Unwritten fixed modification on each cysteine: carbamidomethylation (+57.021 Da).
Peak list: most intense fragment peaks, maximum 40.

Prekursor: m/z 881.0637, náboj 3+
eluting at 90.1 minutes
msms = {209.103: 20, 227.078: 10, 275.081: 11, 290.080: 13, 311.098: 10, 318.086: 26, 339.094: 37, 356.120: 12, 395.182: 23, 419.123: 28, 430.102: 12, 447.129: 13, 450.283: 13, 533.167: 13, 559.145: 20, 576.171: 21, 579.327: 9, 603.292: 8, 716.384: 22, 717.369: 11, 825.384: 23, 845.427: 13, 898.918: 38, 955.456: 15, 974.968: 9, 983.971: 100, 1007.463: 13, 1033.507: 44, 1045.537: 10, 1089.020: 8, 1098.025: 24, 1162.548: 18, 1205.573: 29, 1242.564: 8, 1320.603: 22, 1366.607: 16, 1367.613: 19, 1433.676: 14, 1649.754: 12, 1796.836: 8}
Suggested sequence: [Carbamyl]-NCEEVGLFSELDCSLEHEFRK (prob. 0.99)
Molecular formula: C111H169N31O40S2 | Theoretical neutral mass: 2640.1585 Da | Backbone bonds with an ion: 16 of 20 | Protein: Cyclic AMP-responsive element-binding protein 5 (CREB5, Q02930) | Position in protein: 68-88
Peaks accounted for: {"450.283": "y3", "579.327": "y4", "716.384": "y5", "845.427": "y6", "1045.537": "y8", "1205.573": "y9", "603.292": "y9(2+)", "1320.603": "y10", "1433.676": "y11", "1649.754": "y13", "825.384": "y13(2+)", "1796.836": "y14", "898.918": "y14(2+)", "955.456": "y15(2+)", "983.971": "y16(2+)", "1033.507": "y17(2+)", "1098.025": "y18(2+)", "1162.548": "y19(2+)", "1242.564": "y20(2+)", "318.086": "b2", "447.129": "b3", "576.171": "b4", "974.968": "y16-H2O(2+)", "1089.020": "y18-H2O(2+)", "430.102": "b3-NH3", "559.145": "b4-NH3", "290.080": "internal CE", "419.123": "internal CEE"}

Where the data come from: Taxonomy: Homo sapiens. Recorded for this sample: strain: U2OS; treatment: hydroxyurea; time: 2 h; extract: His10-SUMO-2 conjugate purification (denaturing). The protein sample was treated with trypsin for digestion. The experiment used HCD for fragmentation.